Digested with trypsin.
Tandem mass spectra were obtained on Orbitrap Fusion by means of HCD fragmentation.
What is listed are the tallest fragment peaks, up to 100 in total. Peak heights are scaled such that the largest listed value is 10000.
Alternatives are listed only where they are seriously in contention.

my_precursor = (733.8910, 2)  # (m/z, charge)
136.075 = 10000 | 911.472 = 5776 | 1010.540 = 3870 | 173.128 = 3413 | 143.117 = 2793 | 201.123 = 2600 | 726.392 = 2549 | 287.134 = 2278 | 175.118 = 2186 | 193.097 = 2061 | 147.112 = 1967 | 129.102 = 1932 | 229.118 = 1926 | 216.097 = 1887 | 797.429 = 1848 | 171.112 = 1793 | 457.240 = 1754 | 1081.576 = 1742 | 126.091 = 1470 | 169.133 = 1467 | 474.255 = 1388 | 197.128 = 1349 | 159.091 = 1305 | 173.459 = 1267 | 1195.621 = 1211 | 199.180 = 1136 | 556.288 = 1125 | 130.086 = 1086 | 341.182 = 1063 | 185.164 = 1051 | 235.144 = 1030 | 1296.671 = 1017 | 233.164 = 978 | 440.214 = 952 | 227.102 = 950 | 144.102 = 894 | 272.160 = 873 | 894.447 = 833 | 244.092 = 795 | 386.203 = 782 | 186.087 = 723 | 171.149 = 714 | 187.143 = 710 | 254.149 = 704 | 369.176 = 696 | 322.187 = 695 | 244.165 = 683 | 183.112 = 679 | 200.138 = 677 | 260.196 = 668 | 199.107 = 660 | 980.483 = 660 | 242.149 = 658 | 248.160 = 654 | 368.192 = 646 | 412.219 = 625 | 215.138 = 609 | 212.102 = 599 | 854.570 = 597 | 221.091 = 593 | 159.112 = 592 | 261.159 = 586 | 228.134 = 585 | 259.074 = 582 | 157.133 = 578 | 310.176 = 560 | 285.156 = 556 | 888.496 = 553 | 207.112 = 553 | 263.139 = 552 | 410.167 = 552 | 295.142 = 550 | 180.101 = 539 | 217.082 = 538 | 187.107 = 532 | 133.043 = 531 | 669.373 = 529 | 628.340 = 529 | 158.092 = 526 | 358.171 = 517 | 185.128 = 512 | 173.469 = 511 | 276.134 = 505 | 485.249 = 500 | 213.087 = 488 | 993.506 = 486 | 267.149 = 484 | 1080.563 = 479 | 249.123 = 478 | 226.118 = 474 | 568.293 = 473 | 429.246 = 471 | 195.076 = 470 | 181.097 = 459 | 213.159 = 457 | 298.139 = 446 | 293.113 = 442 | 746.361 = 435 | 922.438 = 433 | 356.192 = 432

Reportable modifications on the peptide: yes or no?
No reportable modification.

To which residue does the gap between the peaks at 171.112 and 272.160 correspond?
Measured gap 101.048 versus residue mass 101.048: a match to threonine (T).

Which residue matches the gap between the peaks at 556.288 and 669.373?
The spacing of 113.085 matches leucine or isoleucine (L/I), whose residue mass is 113.084.

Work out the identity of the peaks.
y1+ +R 175.118; y2+ +F 322.187; y3+ +Y 485.249; y4+ +A 556.288; y5+ +L 669.373; y6+ +G 726.392; y7+ +A 797.429; y8+ +N 911.472; y9+ +V 1010.540; y10+ +A 1081.576; y11+ +N 1195.621; y12+ +T 1296.671; b2+ +AV 171.112; b3+ +T 272.160; b4+ +N 386.203; b5+ +A 457.240; y1-NH3+ 158.092; y8-NH3+ 894.447; y9-NH3+ 993.506; b3-H2O+ 254.149; b4-H2O+ 368.192; b4-NH3+ 369.176; b5-NH3+ 440.214; a2+ 143.117; a3+ 244.165; a5+ 429.246; int(LA-CO) 157.133; int(VT-CO) 173.128; int(VT-H2O) 183.112; int(LA) 185.128; int(NA) 186.087; int(VT) 201.123; int(TN) 216.097; int(AGL) 242.149; int(NAV) 285.156; int(TNA) 287.134; int(AVNA) 356.192; imm. Y 136.075

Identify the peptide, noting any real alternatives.
AVTNAVNAGLAYFR (99%)